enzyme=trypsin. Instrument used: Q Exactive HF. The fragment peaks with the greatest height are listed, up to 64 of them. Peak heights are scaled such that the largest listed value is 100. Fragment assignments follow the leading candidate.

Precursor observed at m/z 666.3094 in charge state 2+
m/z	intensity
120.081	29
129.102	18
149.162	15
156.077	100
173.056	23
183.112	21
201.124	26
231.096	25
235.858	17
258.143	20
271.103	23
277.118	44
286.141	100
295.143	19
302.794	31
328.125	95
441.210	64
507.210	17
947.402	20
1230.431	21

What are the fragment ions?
{"156.077": "y1", "271.103": "y2", "328.125": "y3", "441.210": "y4", "173.056": "b2", "286.141": "b3", "258.143": "a3", "183.112": "int. VT-H2O", "201.124": "int. VT", "231.096": "int. TE", "277.118": "int. EF", "507.210": "int. TEFE", "120.081": "F immonium"}

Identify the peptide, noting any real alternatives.
GDLVTEFEIGDH - 0.99